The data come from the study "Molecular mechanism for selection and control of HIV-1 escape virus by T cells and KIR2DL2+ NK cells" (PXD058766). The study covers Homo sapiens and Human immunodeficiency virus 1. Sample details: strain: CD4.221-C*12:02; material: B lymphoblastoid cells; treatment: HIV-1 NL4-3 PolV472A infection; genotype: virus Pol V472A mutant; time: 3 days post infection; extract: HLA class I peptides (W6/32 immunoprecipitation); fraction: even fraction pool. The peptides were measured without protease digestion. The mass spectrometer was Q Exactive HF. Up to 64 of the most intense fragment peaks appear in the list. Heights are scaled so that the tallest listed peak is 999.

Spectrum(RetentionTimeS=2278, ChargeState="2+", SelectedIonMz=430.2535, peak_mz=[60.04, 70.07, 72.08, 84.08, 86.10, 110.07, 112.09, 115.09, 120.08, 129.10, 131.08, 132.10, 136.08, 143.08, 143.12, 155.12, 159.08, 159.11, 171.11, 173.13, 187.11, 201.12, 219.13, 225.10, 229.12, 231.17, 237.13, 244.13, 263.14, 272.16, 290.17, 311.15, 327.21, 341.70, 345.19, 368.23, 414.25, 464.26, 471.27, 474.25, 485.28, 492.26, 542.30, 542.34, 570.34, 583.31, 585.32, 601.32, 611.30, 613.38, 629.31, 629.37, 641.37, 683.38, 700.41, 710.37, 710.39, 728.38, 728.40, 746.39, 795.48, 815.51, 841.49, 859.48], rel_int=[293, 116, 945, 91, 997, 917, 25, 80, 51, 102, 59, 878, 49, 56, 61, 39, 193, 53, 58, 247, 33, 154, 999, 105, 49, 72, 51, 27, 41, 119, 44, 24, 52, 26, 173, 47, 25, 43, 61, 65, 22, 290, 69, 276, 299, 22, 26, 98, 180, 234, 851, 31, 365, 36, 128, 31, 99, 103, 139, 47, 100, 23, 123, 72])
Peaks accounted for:
mz,ion
60.04,S immonium
72.08,V immonium
86.10,L/I immonium
112.09,R-17 immonium
131.08,internal-AS-28
132.10,y1
143.12,a2
159.08,internal-AS
171.11,b2
201.12,y2-18
219.13,y2
244.13,internal-SGV
272.16,y3-18
290.17,y3
327.21,b3
414.25,b4
471.27,b5
542.34,a6
570.34,b6
613.38,a7
641.37,b7
700.41,a8
710.39,b8-18
728.40,b8
Plausible peptides:
  VARSGVASL: 99%
Modified residues: none
Molecular formula: C36H66N12O12
Calculated mass: 858.4923 Da
Share of listed intensity explained: 58%
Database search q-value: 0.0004
Protein: Migration and invasion-inhibitory protein (MIIP, Q5JXC2)
Order not shown by the fragments: V1-A2